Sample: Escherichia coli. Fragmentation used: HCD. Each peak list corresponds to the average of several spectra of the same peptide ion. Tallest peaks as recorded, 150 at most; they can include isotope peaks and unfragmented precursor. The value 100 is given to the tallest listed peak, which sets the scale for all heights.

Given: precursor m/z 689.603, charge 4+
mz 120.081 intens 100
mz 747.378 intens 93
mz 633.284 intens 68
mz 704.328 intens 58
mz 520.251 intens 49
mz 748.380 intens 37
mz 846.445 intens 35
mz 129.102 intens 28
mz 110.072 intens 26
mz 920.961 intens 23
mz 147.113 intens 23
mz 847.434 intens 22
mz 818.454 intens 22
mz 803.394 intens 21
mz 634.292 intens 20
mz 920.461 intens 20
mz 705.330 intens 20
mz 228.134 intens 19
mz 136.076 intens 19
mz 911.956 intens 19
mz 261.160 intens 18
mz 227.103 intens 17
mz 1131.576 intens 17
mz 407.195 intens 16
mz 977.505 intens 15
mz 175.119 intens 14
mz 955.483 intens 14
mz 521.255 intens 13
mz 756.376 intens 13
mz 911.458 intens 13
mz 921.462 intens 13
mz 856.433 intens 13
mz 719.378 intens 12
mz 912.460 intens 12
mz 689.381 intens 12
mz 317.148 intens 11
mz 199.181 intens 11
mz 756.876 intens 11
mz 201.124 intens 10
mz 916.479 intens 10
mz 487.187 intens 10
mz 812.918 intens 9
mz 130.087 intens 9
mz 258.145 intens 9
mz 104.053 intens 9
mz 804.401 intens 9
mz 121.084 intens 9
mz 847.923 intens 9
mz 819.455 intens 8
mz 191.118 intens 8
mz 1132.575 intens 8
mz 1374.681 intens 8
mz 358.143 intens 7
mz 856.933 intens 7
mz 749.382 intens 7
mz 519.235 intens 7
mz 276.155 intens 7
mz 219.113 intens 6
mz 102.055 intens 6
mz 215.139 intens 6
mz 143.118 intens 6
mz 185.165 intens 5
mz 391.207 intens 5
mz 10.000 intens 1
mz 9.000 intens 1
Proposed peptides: {"RAYELNVFSFFHLSQLVAPEMEK": 0.99}
Mods: none
Formula: C128H191N31O35S
Intensity explained: 91%
Cleavages seen: 15 of 22
Protein: 7alpha-hydroxysteroid dehydrogenase (hdhA, P0AET8)
Species: Escherichia coli
Residues whose order the peaks leave open: R1-Y3, L5-N6, F8-F11, P19-E20
Peak assignments: Imm-F at 120.081 | b6 at 747.378 | y5 at 633.284 | y6 at 704.328 | b4 at 520.251 | b6 isotope at 748.380 | b7 at 846.445 | y1-H2O at 129.102 | Imm-H at 110.072 | b15^2 isotope at 920.961 | y1 at 147.113 | b14-H2O^2 at 847.434 | a7 at 818.454 | y7 at 803.394 | y5 isotope at 634.292 | b15^2 at 920.461 | y6 isotope at 705.330 | internal-LN at 228.134 | Imm-Y at 136.076 | b15-NH3^2 at 911.956 | internal-PE at 227.103 | y10 at 1131.576 | y3 at 407.195 | y16^2 at 955.483 | b4 isotope at 521.255 | b12^2 at 756.376 | b15-H2O^2 at 911.458 | b15^2 2nd isotope at 921.462 | b14^2 at 856.433 | a6 at 719.378 | b15-NH3^2 isotope at 912.460 | y5^2 at 317.148 | b12^2 isotope at 756.876 | internal-LS at 201.124 | y8 at 916.479 | internal-PEME at 487.187 | b13^2 at 812.918 | y1-NH3 at 130.087 | y2-H2O at 258.145 | Imm-M at 104.053 | y7 isotope at 804.401 | Imm-F isotope at 121.084 | b14-NH3^2 at 847.923 | a7 isotope at 819.455 | y10 isotope at 1132.575 | b11 at 1374.681 | internal-PEM at 358.143 | b14^2 isotope at 856.933 | b6 2nd isotope at 749.382 | internal-SFFH at 519.235 | y2 at 276.155 | Imm-E at 102.055 | b3 at 391.207